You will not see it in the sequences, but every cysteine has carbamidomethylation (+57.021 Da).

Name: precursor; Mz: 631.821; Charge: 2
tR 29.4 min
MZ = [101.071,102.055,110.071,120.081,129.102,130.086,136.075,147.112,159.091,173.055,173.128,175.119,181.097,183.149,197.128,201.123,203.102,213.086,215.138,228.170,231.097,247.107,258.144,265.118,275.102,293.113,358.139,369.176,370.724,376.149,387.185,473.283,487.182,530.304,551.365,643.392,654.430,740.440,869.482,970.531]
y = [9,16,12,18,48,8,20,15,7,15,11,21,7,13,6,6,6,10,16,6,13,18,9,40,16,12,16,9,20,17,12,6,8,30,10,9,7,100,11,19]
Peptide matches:
  EYTEPLGGLQR (prob. 99%)
Elemental formula: C55H87N15O19 | Cleavages seen: 7 of 10 | Protein: Breast cancer metastasis-suppressor 1 (BRMS1, Q9HCU9) | Position in protein: 100-110 | Species: Homo sapiens | Observed mass: 1261.627 Da | Stretches of unproven order: E1-Y2, G8-Q10
Annotated peaks: 175.119 = y1, 473.283 = y4, 530.304 = y5, 643.392 = y6, 740.440 = y7, 370.724 = y7²⁺, 869.482 = y8, 970.531 = y9, 293.113 = b2, 275.102 = b2-H2O, 376.149 = b3-H2O, 102.055 = a1, 265.118 = a2, 203.102 = internal TE-CO, 213.086 = internal TE-H2O, 231.097 = internal TE, 101.071 = imm. Q, 136.075 = imm. Y

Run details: Organism of origin: Homo sapiens. Experimental condition: run type: fraction series; strain: HCCLM3; material: cells; health: hepatocellular carcinoma; method: Q Exactive, data-dependent LC-MS/MS. Fragmentation by HCD.